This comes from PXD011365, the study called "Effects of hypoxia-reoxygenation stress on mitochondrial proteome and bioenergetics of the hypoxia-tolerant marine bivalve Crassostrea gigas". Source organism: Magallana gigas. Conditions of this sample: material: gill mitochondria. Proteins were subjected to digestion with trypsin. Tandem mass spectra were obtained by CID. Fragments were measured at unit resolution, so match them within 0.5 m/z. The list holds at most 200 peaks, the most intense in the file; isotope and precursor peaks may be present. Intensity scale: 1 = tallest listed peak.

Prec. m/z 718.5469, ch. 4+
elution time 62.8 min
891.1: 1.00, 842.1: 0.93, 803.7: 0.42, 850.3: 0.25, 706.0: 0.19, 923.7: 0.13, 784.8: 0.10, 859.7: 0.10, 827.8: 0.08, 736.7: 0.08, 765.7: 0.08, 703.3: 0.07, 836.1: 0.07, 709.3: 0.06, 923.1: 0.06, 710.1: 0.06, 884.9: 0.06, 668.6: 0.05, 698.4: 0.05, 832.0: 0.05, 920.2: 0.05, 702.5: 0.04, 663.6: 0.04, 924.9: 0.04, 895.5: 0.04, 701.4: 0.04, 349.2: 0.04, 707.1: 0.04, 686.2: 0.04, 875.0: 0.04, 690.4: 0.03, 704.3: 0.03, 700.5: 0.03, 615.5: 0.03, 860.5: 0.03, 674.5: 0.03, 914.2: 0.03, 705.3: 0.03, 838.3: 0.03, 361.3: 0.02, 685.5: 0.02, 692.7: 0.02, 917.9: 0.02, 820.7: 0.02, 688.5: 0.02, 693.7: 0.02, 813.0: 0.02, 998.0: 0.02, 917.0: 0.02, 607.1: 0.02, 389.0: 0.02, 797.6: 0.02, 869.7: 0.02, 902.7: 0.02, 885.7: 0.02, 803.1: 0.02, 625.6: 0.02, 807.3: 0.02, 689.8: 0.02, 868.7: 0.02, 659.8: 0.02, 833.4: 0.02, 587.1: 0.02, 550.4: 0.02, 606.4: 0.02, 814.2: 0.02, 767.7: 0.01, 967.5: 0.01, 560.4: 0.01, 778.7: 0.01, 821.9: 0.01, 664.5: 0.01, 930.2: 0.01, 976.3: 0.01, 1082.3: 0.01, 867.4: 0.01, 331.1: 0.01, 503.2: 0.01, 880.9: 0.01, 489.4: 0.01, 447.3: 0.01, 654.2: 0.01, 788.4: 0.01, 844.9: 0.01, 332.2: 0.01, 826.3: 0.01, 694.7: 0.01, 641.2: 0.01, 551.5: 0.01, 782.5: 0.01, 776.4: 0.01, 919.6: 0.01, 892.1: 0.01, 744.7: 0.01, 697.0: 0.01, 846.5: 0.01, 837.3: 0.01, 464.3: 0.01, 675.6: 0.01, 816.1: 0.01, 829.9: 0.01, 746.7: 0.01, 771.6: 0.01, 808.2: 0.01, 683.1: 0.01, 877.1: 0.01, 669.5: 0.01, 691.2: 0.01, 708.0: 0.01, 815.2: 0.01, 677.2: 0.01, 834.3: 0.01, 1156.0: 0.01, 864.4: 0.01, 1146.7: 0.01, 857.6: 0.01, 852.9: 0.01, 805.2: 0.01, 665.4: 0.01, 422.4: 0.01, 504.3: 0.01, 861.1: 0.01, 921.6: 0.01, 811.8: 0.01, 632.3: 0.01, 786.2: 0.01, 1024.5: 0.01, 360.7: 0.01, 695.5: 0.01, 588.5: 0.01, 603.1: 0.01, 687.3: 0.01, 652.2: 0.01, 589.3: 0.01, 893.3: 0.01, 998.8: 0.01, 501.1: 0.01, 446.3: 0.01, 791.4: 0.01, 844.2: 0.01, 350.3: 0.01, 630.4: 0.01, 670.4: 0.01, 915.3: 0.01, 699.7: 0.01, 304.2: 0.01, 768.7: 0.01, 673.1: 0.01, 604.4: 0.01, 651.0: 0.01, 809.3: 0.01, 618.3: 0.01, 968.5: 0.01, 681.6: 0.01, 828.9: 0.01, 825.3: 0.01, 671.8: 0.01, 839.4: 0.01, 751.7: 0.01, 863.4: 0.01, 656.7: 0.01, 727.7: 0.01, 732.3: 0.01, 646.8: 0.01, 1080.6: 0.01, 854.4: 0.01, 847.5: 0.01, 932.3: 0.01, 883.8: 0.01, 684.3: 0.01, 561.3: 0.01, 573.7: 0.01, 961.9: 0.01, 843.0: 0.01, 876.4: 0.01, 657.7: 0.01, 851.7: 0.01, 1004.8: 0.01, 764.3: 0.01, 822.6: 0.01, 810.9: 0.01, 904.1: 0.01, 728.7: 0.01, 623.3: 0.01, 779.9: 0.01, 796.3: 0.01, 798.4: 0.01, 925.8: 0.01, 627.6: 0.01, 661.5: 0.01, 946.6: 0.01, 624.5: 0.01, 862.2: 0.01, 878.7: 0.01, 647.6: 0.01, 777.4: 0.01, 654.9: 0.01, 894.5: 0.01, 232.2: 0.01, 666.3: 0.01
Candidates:
- NSFDGGSWM(ox)DEERDQPHFPFDEGR - firm, 99%
Modifications: oxidation on M9
Theoretical neutral mass: 2870.1627 Da
Intensity explained: 47%
Bonds covered: 6 of 23
Observed mass: 2870.158 Da
Order taken from the database: N1-S2, G6-E12, R13-D21, E22-R24
Annotation:
b3: 349.2
b3 iso1: 350.3
y3: 361.3
b12(2+): 686.2
y6-NH3: 703.3
y6-NH3 iso1: 704.3
y19(3+): 784.8
y20(3+): 803.7
y21(3+): 842.1
y7-NH3: 850.3
y22(3+): 891.1